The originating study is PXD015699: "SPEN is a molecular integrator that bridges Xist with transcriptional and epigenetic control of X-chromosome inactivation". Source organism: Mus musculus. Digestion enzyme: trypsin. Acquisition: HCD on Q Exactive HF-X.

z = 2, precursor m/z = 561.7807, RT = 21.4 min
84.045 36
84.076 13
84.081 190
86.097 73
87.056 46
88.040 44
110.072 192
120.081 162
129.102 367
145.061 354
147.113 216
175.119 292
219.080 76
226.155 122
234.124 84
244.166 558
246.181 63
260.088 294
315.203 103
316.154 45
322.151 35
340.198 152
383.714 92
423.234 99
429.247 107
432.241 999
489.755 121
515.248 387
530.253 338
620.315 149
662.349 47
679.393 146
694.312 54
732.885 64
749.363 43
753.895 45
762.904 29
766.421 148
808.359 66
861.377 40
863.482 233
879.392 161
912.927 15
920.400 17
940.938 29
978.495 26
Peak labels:
ion	m/z
y1	147.113
y2	244.166
y3	315.203
y4	429.247
y6	679.393
y6 2+	340.198
y7	766.421
y7 2+	383.714
y8	863.482
y8 2+	432.241
y9	978.495
y9 2+	489.755
b2	145.061
b3	260.088
b7	694.312
b8	808.359
b9	879.392
y1-H2O	129.102
y2-H2O	226.155
y8-H2O 2+	423.234
internal PSH	322.151
internal PSHLNA	620.315
imm K-NH3	84.081
imm L/I	86.097
imm N	87.056
imm D	88.040
imm H	110.072
Peptide: SGDPSHLNAPK, probability 0.99
Mods: none | Backbone bonds with an ion: 8 of 10 | Protein: Histone-lysine N-methyltransferase EHMT1 (Ehmt1, Q5DW34) | Position in protein: 62-72 | Precursor neutral mass: 1121.547 Da